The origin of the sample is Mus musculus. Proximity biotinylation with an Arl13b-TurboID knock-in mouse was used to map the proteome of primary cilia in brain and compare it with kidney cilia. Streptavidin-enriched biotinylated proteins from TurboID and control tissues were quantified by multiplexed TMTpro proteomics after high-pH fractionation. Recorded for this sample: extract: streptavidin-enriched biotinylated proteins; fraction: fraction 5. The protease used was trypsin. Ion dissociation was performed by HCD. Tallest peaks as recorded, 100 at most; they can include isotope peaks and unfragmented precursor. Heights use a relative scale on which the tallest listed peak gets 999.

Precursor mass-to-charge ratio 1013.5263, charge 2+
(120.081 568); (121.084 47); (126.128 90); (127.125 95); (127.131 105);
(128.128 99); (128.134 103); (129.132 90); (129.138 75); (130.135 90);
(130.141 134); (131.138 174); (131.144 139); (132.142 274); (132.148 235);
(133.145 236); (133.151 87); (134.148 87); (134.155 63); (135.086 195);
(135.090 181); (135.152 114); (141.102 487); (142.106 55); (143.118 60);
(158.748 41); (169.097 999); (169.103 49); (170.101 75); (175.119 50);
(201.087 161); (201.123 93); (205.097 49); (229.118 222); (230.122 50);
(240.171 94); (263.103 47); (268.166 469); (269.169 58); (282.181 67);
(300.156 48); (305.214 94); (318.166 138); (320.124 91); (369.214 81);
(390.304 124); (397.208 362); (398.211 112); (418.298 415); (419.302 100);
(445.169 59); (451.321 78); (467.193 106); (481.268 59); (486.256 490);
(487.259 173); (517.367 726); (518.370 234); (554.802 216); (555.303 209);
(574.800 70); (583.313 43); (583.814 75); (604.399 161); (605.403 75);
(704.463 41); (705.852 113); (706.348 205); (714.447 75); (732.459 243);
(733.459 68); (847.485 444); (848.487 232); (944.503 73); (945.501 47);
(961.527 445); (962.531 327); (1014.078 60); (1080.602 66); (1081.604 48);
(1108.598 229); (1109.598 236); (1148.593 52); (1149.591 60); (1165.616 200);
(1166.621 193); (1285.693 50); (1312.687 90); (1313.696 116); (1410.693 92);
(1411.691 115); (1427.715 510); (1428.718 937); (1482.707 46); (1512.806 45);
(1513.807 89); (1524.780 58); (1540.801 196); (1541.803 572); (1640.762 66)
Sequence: [TMTpro]-LVSQDNFGFDLPAVEA
Estimated confidence: confident, 99%
Competing matches: nothing close
PTMs: a TMTpro tag on the N-terminus | Mass error: +0.0 ppm | Cleavages seen: 12 of 15 | Protein match: Spectrin beta chain, non-erythrocytic 1 (Sptbn1, Q62261) | Protein's organism: Mus musculus | Neutral mass: 2025.038 Da
Interpreted peaks: 120.08: imm F; 121.08: imm F M+1; 126.13: reporter ion; 127.13: reporter ion; 127.13: reporter ion; 128.13: reporter ion; 128.13: reporter ion; 129.13: reporter ion; 129.14: reporter ion; 130.14: reporter ion; 130.14: reporter ion; 131.14: reporter ion; 131.14: reporter ion; 132.14: reporter ion; 132.15: reporter ion; 133.15: reporter ion; 133.15: reporter ion; 134.15: reporter ion; 134.16: reporter ion; 135.15: reporter ion; 141.10: PA-CO internal; 142.11: PA-CO internal M+1; 169.10: PA internal; 170.10: PA internal M+1; 201.09: y2-H2O; 201.12: DL-CO internal; 205.10: FG internal; 229.12: DL internal; 230.12: DL internal M+1; 263.10: FD internal; 268.17: PAV internal; 269.17: PAV internal M+1; 282.18: LPA internal; 300.16: y3-H2O; 305.21: intact tag; 318.17: y3; 320.12: GFD internal; 390.30: a1; 397.21: DLPA internal; 398.21: DLPA internal M+1; 418.30: b1; 419.30: b1 M+1; 445.17: SQDN internal; 467.19: FGFD internal; 486.26: y5; 487.26: y5 M+1; 517.37: b2; 518.37: b2 M+1; 604.40: b3; 605.40: b3 M+1; 704.46: a4; 714.45: b4-H2O; 732.46: b4; 733.46: b4 M+1; 847.49: b5; 848.49: b5 M+1; 944.50: b6-NH3; 945.50: b6-NH3 M+1; 961.53: b6; 962.53: b6 M+1; 1080.60: a7; 1081.60: a7 M+1; 1108.60: b7; 1109.60: b7 M+1; 1148.59: b8-NH3; 1149.59: b8-NH3 M+1; 1165.62: b8; 1166.62: b8 M+1; 1312.69: b9; 1313.70: b9 M+1; 1410.69: b10-NH3; 1411.69: b10-NH3 M+1; 1427.72: b10; 1512.81: a11; 1540.80: b11